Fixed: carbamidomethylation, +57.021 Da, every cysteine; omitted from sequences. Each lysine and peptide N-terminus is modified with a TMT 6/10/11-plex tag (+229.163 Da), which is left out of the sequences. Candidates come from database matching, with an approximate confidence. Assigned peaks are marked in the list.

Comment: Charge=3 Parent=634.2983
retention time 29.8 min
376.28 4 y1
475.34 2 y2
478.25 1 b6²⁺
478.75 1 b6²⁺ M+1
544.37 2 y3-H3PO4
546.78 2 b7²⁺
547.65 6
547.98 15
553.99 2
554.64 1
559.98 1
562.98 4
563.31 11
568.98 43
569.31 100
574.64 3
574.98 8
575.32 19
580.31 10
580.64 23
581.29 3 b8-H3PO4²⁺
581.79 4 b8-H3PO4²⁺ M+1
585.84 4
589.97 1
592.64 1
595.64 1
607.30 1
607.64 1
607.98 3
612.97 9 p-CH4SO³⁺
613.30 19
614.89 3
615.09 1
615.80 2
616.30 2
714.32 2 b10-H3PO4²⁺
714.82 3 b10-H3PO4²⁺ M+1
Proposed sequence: AYM[Oxidation]TSRHS[Phospho]S[Phospho]VK - 85%
Calculated mass: 1899.8721 Da
Intensity explained: 10%
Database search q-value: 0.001
Protein: Protein CINCH (PF3D7_0407800, Q9U0K8)
Organism: Plasmodium falciparum
Precursor neutral mass: 1899.873 Da
Residues the ladder does not order: A1-R6

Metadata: The sample analysed here came from Plasmodium falciparum 3D7. Experimental condition: strain: 3D7 DiCre PP7-HA:loxP; material: schizonts (saponin-lysed parasite pellet); medium: RPMI 1640 with Albumax II in human erythrocytes; extract: SMOAC phosphopeptide enrichment, basic reversed-phase fractionation; tmt channels: vehicle (DMSO) vs rapamycin-induced PP7 disruption, 5 each; fraction: fraction 4. The protease used was trypsin. Acquisition: CID on Orbitrap Eclipse.